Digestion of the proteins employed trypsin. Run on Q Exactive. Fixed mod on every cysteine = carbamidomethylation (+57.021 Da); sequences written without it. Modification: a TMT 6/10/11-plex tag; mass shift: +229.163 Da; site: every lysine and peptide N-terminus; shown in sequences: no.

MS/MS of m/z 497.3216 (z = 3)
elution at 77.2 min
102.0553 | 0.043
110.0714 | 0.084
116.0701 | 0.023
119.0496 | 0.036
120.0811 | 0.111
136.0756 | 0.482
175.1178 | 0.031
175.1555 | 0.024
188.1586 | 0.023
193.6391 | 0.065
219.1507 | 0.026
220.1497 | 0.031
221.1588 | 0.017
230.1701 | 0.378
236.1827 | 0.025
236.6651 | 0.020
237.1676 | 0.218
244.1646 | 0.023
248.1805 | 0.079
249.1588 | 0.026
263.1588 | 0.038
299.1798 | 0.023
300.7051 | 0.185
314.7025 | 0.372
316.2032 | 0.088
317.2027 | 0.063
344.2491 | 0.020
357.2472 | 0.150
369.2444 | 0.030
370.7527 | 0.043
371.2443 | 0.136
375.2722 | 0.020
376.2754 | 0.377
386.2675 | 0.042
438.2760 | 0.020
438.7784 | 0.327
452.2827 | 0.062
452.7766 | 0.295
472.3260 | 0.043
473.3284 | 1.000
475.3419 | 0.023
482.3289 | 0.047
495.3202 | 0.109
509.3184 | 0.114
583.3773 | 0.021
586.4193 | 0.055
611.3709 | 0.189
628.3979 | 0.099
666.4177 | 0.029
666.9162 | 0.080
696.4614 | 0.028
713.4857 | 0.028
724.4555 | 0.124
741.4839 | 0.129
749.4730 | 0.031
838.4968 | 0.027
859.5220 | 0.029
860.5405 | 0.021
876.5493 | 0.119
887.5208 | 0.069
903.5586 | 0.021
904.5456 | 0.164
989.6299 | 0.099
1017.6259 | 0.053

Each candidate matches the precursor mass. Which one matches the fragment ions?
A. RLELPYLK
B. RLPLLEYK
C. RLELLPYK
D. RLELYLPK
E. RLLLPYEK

RLELYLPK, option D.

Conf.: confident, 99%
Peak labels: 473.3284 [y2], 136.0756 [Imm-Y], 230.1701 [cleaved tag], 376.2754 [y1], 314.7025 [b3(2+)], 452.7766 [b5(2+)], 237.1676 [y2(2+)], 611.3709 [b3-NH3], 904.5456 [b5], 371.2443 [b4(2+)], 741.4839 [b4], 724.4555 [b4-NH3], 876.5493 [a5], 509.3184 [b6(2+)], 628.3979 [b3], 989.6299 [a6], 887.5208 [b5-NH3], 193.6391 [b1(2+)], 1017.6259 [b6], 482.3289 [b2-NH3], 102.0553 [Imm-E], 386.2675 [b1], 749.4730 [y4], 713.4857 [a4]